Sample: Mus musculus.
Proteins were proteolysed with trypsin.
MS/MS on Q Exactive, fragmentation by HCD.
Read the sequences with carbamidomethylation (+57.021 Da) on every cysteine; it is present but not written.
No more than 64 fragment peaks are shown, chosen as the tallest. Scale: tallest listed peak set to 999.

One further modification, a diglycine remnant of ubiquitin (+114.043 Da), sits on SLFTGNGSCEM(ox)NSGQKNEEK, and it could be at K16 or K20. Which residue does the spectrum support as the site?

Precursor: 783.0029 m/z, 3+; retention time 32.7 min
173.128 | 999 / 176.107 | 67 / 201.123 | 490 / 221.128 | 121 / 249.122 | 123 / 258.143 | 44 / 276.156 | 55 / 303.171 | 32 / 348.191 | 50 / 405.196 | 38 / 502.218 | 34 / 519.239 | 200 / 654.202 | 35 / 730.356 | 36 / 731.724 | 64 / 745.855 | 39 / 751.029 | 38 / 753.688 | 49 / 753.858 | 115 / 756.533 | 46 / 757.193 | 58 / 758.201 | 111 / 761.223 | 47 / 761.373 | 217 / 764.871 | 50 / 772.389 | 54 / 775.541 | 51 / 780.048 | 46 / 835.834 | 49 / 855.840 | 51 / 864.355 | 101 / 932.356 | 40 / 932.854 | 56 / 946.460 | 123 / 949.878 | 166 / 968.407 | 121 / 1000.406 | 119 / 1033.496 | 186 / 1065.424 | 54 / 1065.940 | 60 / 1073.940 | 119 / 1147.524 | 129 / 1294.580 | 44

Ion evidence (y2 at 276.156 and y3 at 405.196) fits K16, not K20. The modified residue is K16: SLFTGNGSCEM(ox)NSGQK(gg)NEEK.

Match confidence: very high, 99%
What each peak is: y2 (276.156); y3 (405.196); y4 (519.239); y5 (761.373); y7 (946.460); y8 (1033.496); y9 (1147.524); y10 (1294.580); y13²⁺ (835.834); y14²⁺ (864.355); y16²⁺ (949.878); y17²⁺ (1000.406); y18²⁺ (1073.940); b2 (201.123); b3 (348.191); y2-H2O (258.143); y4-NH3 (502.218); y14-NH3²⁺ (855.840); y17-CH4SO²⁺ (968.407); y18-NH3²⁺ (1065.424); a2 (173.128); internal FT-CO (221.128); internal FT (249.122)